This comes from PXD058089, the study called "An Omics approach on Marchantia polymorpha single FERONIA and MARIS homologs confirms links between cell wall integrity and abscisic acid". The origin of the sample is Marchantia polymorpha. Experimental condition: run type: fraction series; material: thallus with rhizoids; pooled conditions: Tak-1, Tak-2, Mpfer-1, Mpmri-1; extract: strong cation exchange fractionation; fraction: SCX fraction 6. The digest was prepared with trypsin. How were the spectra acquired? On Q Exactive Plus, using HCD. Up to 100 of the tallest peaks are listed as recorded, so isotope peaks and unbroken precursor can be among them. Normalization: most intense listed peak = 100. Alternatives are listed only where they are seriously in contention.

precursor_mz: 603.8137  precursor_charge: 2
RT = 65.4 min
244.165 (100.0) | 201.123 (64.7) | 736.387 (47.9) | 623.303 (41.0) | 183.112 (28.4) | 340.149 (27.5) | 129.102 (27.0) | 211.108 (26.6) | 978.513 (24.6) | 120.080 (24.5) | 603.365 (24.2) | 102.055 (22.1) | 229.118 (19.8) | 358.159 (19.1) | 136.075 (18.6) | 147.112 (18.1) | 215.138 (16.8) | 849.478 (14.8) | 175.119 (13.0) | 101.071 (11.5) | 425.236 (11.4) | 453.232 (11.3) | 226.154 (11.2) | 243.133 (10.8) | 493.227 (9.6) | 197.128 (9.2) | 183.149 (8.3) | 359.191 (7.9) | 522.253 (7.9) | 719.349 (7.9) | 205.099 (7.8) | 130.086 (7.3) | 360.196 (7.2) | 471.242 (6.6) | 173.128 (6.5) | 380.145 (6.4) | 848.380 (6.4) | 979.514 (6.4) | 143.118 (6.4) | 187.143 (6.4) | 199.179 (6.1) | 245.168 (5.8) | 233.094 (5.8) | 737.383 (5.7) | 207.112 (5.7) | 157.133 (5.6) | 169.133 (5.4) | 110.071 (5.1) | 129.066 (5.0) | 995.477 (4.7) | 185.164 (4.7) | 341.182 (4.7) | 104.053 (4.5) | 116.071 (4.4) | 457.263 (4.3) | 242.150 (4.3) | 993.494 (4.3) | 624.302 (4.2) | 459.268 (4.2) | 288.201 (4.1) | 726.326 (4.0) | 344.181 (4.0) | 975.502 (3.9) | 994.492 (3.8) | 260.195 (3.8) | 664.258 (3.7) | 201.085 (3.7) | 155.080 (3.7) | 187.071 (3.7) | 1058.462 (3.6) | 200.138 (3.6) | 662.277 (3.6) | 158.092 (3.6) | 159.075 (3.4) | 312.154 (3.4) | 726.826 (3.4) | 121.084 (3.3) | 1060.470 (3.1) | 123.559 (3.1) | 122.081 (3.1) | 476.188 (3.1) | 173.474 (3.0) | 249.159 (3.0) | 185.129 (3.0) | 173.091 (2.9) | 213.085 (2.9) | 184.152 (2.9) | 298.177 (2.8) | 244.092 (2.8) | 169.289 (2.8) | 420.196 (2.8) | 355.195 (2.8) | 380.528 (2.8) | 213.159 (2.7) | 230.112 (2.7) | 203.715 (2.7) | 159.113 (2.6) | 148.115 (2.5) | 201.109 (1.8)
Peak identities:
147.112,y1
244.165,y2
359.191,y3
522.253,y4
623.303,y5
312.154,y5++
736.387,y6
849.478,y7
425.236,y7++
978.513,y8
229.118,b2
358.159,b3
471.242,b4
129.102,y1-H2O
130.086,y1-NH3
226.154,y2-H2O
341.182,y3-H2O
719.349,y6-NH3
211.108,b2-H2O
340.149,b3-H2O
453.232,b4-H2O
102.055,a1
201.123,a2
187.143,int IT-CO
197.128,int IT-H2O
213.085,int DP
215.138,int IT
243.133,int EI
380.145,int TYD
457.263,int EIIT
493.227,int ITYD
136.075,Imm-Y
148.115,y1 M+1
245.168,y2 M+1
624.302,y5 M+1
979.514,y8 M+1
Peptide candidates:
  EVEIITYDPK (near certain, 99%)
Mods: none
Chemical formula: C55H87N11O19
Monoisotopic mass: 1205.6180 Da
Precursor mass error: -4.2 ppm
Matched intensity: 65%
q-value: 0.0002
Order taken from the database: E1-V2